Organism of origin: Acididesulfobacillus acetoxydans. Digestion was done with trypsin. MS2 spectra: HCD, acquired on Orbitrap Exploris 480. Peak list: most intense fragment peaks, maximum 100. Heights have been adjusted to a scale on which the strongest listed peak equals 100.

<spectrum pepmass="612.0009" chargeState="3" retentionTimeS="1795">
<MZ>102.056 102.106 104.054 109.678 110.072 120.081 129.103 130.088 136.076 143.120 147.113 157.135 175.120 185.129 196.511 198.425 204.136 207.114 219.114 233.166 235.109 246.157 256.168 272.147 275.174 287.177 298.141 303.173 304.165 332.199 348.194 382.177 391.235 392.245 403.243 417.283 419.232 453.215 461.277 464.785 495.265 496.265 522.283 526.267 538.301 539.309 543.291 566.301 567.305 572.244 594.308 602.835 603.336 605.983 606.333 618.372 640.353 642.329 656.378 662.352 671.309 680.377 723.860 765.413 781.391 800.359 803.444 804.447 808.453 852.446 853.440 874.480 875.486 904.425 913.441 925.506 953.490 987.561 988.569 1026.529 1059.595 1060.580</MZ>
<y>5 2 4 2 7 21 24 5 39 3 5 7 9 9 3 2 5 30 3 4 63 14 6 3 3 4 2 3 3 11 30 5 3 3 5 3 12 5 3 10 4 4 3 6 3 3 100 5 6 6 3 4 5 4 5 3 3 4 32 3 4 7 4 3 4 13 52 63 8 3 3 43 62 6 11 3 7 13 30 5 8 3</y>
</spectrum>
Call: ADRNDVELLKEYLAGK
Confidence in the match: fairly confident
Runners-up: none
Theoretical neutral mass: 1832.9632 Da; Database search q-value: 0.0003
Matched peaks:
| m/z | ion |
|---|---|
| 102.056 | immonium E |
| 129.103 | y1-H2O+ |
| 130.088 | y1-NH3+ |
| 136.076 | immonium Y |
| 147.113 | y1+ |
| 204.136 | y2+ |
| 275.174 | y3+ |
| 461.277 | y8++ |
| 572.244 | b5+ |
| 605.983 | prec-H2O+++ |
| 642.329 | b11++ |
| 662.352 | y6-H2O+ |
| 671.309 | b6+ |
| 680.377 | y12-H2O++ |
| 723.860 | b12++ |
| 800.359 | b7+ |
| 808.453 | y7+ |
| 913.441 | b8+ |
| 1026.529 | b9+ |
Another precursor seems to contribute: YALAFIPAEAR [z=2] - y1+ 175.120, b2+ 235.109, y2+ 246.157, b3+ 348.194, b4+ 419.232, y5+ 543.291, b5+ 566.301, y6+ 656.378, y7+ 803.444, y8+ 874.480, y9+ 987.561